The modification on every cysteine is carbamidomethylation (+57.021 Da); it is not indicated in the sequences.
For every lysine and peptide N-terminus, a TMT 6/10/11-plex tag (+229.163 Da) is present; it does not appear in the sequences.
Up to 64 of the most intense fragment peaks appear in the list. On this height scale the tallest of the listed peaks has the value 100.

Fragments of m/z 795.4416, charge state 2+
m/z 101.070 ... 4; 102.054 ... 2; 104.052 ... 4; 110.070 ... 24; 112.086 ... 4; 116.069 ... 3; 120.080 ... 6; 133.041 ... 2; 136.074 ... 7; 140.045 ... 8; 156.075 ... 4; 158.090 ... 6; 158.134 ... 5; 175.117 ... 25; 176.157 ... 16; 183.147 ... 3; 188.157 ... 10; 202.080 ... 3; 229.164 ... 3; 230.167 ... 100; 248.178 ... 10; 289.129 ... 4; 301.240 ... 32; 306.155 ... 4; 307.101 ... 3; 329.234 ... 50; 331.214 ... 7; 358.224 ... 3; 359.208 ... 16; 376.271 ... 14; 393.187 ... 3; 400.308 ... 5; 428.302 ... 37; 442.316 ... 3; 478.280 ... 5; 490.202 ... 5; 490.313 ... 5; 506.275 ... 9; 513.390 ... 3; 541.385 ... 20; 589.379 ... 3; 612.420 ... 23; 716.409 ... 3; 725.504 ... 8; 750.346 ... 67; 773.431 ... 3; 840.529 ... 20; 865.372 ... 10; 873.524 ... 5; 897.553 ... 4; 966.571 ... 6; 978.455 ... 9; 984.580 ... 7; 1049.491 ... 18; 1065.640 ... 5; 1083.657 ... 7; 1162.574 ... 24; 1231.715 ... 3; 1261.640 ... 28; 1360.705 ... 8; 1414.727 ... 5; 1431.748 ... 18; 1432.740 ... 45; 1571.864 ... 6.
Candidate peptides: {"VVLALDGSVNSMR": "99%"}
Molecular formula: C65[13C]4H121N18[15N]O21S
Monoisotopic mass: 1588.8810 Da
Mass error: -7.7 ppm
Source protein: UspA domain-containing protein (NEMVEDRAFT_v1g244537, A7SDN9)
Residues: 12-24
Observed mass: 1588.869 Da
Fragment matches: 104.05 -> immonium M | 112.09 -> immonium R-NH3 | 158.09 -> y(1)-NH3 | 175.12 -> y(1) | 202.08 -> int(NS) | 230.17 -> cleaved tag | 289.13 -> y(2)-NH3 | 301.24 -> a(1) | 306.16 -> y(2) | 329.23 -> b(1) | 393.19 -> y(3) | 400.31 -> a(2) | 428.30 -> b(2) | 490.20 -> y(4)-NH3 | 513.39 -> a(3) | 541.39 -> b(3) | 612.42 -> b(4) | 725.50 -> b(5) | 750.35 -> y(7) | 840.53 -> b(6) | 865.37 -> y(8) | 897.55 -> b(7) | 966.57 -> b(8)-H2O | 978.46 -> y(9) | 984.58 -> b(8) | 1049.49 -> y(10) | 1065.64 -> b(9)-H2O | 1083.66 -> b(9) | 1162.57 -> y(11) | 1261.64 -> y(12)

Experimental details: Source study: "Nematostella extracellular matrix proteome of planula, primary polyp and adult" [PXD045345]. Sample species: Nematostella vectensis. Recorded for this sample: material: decellularized mesoglea (extracellular matrix). Proteolysis was carried out with trypsin. The peptides were measured on Q Exactive.